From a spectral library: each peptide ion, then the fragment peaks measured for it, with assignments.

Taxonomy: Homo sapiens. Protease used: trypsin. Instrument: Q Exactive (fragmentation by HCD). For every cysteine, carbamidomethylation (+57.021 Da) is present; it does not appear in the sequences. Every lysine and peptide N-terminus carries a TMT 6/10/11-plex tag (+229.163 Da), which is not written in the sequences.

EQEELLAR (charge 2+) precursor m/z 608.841
102.0550 = 6.0 (immonium E)
110.0712 = 16.9
112.0869 = 8.1 (immonium R-NH3)
114.0662 = 6.1
116.0705 = 9.3
120.0807 = 6.4
133.0429 = 4.9
136.0757 = 5.4
158.0925 = 19.9 (y1-NH3)
171.0764 = 9.2
173.1495 = 6.4
175.1190 = 100.0 (y1)
178.1846 = 13.2
178.1914 = 21.6
185.0708 = 7.8
185.1286 = 5.0 (LA internal)
188.1597 = 5.4
192.0769 = 12.2
193.1084 = 27.3
229.1297 = 24.7 (y2-NH3)
230.1703 = 67.3 (tag ion)
230.1768 = 5.3
244.0930 = 4.6
246.1562 = 8.7 (y2)
248.1809 = 65.3
258.1087 = 7.7 (QE internal)
308.6611 = 4.9
331.2184 = 15.6 (a1)
342.2141 = 10.6 (y3-NH3)
359.2135 = 21.3 (b1)
359.2401 = 9.1 (y3)
373.1813 = 6.5
376.2761 = 13.5
433.2982 = 10.1
472.3247 = 28.6 (y4)
487.2733 = 16.2 (b2)
500.2370 = 4.9 (QEEL internal)
530.3506 = 4.6
565.8689 = 6.1
578.8589 = 5.8
587.3728 = 19.4
588.3200 = 8.1 (a3)
599.8368 = 8.3 (prec-H2O^2+)
600.3290 = 7.3 (prec-NH3^2+)
600.3618 = 8.1
601.3678 = 17.0 (y5)
616.3157 = 35.0 (b3)
623.8616 = 6.8
717.3644 = 19.4 (a4)
730.4120 = 5.1 (y6)
745.3589 = 97.6 (b4)
745.4087 = 6.0
802.9210 = 4.9
830.4473 = 12.9 (a5)
858.4451 = 85.3 (b5)
971.5266 = 31.3 (b6)
987.5132 = 10.4
1041.5219 = 11.5
1042.5634 = 10.5 (b7)
1044.5305 = 6.1
1058.5496 = 62.2
1059.5471 = 72.4
1061.5599 = 28.1
1062.5562 = 52.3
Match probability: 0.99

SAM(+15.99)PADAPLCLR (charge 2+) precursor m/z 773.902
133.0430 = 2.8 (immonium C(cam))
158.0923 = 3.5 (y1-NH3)
175.1190 = 20.8 (y1)
176.1597 = 4.0
178.1865 = 10.0
183.1492 = 3.0
188.1597 = 5.3
211.1443 = 3.6
230.1703 = 31.2 (tag ion)
230.1769 = 2.5
246.1271 = 4.0
247.1970 = 2.7
248.1809 = 12.2
271.1766 = 3.6 (y2-NH3)
273.2124 = 2.5
274.1223 = 3.8
280.1656 = 3.0
284.1244 = 5.9 (PAD internal)
288.2033 = 4.0 (y2)
289.2076 = 11.7 (a1)
317.2028 = 14.8 (b1)
331.2182 = 2.7
355.1616 = 3.1 (PADA internal)
359.2134 = 2.9
360.2448 = 11.5 (a2)
371.1749 = 6.0 (PLC internal)
376.2762 = 5.0
377.7011 = 2.7
388.2404 = 20.1 (b2)
431.2074 = 7.7 (y3-NH3)
443.2829 = 5.1
445.2982 = 2.5
448.2342 = 2.4 (y3)
471.2777 = 19.1 (b3-CH4SO)
484.2596 = 2.7 (PLCL internal)
512.3157 = 2.7
535.2762 = 8.3 (b3)
639.3681 = 2.4 (b5-CH4SO)
641.3444 = 8.2 (y5-NH3)
656.3544 = 3.4
658.3718 = 10.1 (y5)
688.4196 = 3.7
696.3973 = 2.7
712.3827 = 5.8 (y6-NH3)
729.4088 = 100.0 (y6)
732.8967 = 4.2
741.9025 = 98.6 (prec-CH4SO^2+)
754.3953 = 38.7 (b6-CH4SO)
758.9258 = 2.9
766.3891 = 4.9
818.3950 = 5.6 (b6)
825.4329 = 17.7 (b7-CH4SO)
844.4359 = 4.0 (y7)
889.4316 = 3.9 (b7)
1010.5104 = 14.9
1012.5260 = 27.1 (y9)
1035.5698 = 3.9 (b9-CH4SO)
1095.5624 = 10.0 (y10-CH4SO)
1166.5994 = 10.6 (y11-CH4SO)
1253.6320 = 7.5
1307.6403 = 3.7
1324.6678 = 19.6
1327.6791 = 7.8
1388.6868 = 2.4
Match probability: 0.99

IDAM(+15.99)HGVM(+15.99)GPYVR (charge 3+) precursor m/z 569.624
110.0714 = 100.0 (immonium H)
120.0809 = 39.6
158.0926 = 9.6 (y1-NH3)
175.1192 = 53.5 (y1)
178.1877 = 33.9
195.0879 = 9.4
230.1705 = 38.1 (tag ion)
232.1407 = 12.3
240.6608 = 8.8
248.1811 = 32.9
257.1612 = 7.6 (y2-NH3)
314.1951 = 7.0
315.2602 = 15.5 (a1)
343.2551 = 29.8 (b1)
348.2068 = 9.0
361.2143 = 33.6
375.2121 = 34.8
376.2764 = 7.5
379.2184 = 7.8
393.2137 = 31.1
403.7228 = 62.7
407.2112 = 15.6 (b5^2+)
430.2878 = 11.4 (a2)
435.7218 = 32.0 (b6^2+)
439.2598 = 24.2
452.3191 = 11.1
453.2573 = 8.6
458.2830 = 42.9 (b2)
471.2586 = 16.6
478.2263 = 27.1
480.3146 = 41.5
484.2593 = 11.0
485.2553 = 6.8 (b7^2+)
494.3023 = 26.4
494.7759 = 6.8
501.3250 = 7.9 (a3)
526.9591 = 21.6
529.3201 = 65.5 (b3)
534.3035 = 14.8 (y4)
537.8009 = 11.4
548.3008 = 66.0
548.3593 = 7.9
549.2803 = 6.8
555.2855 = 12.7
555.3278 = 12.6
563.9873 = 7.5
574.2991 = 7.9 (y5-NH3)
584.3624 = 13.9
591.3262 = 43.1 (y5)
593.2538 = 10.1
612.3574 = 76.8 (b4-CH4SO)
647.3397 = 7.0
664.2908 = 18.2
674.3629 = 71.2 (y6-CH4SO)
676.3561 = 41.3 (b4)
738.3622 = 16.1 (y6)
742.8848 = 13.6
744.8898 = 7.5
773.4320 = 29.7 (y7-CH4SO)
779.3180 = 20.2
830.4532 = 86.8 (y8-CH4SO)
894.4505 = 14.9 (y8)
943.4662 = 8.2
967.5115 = 10.8 (y9-CH4SO)
Match probability: 0.99

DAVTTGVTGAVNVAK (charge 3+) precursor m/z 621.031
159.0765 = 9.2 (TG internal)
175.1190 = 7.0
178.1859 = 12.5
178.1924 = 6.4
183.1129 = 4.2 (VT-H2O internal)
186.1238 = 9.0 (VN-CO internal)
201.1237 = 2.6 (VT internal)
214.1189 = 10.9 (VN internal)
230.1137 = 8.1 (TGA internal)
230.1704 = 21.4 (tag ion)
240.1344 = 7.2 (TGV-H2O internal)
247.1970 = 7.8
258.1449 = 3.3 (TGV internal)
341.1926 = 17.0
345.1978 = 5.3 (b1)
350.1980 = 8.1
356.6954 = 4.5
369.7036 = 4.3
376.2763 = 37.2 (y1)
378.7086 = 33.4
387.7143 = 6.1
401.2720 = 5.5
416.2349 = 9.4 (b2)
437.2484 = 7.5
446.3107 = 2.9
447.3135 = 100.0 (y2)
457.7431 = 3.2
460.7564 = 3.6
469.7622 = 2.9
478.7670 = 20.8
487.3086 = 4.1 (a3)
487.7724 = 11.1
493.2804 = 6.5
498.2721 = 3.1
507.2776 = 26.0
515.3033 = 27.2 (b3)
516.2829 = 6.5
546.3823 = 26.7 (y3)
556.3665 = 3.1
577.8765 = 7.0
590.8664 = 6.0
598.3411 = 6.2 (b4-H2O)
599.3795 = 20.2
612.3695 = 6.1
616.3515 = 18.6 (b4)
643.3986 = 8.6 (y4-NH3)
660.4256 = 50.8 (y4)
671.3943 = 6.6
699.3888 = 7.7 (b5-H2O)
717.3994 = 16.1 (b5)
742.4676 = 3.0 (y5-NH3)
756.4103 = 9.0 (b6-H2O)
759.4937 = 12.6 (y5)
774.4210 = 75.9 (b6)
797.4869 = 6.2
840.4927 = 8.3
845.4948 = 7.2 (a7)
873.4896 = 27.8 (b7)
887.5533 = 6.1 (y7)
974.5370 = 6.4 (b8)
988.6003 = 3.2 (y8)
1013.5471 = 3.8 (b9-H2O)
1031.5586 = 12.4 (b9)
1102.5957 = 15.0 (b10)
Match probability: 0.99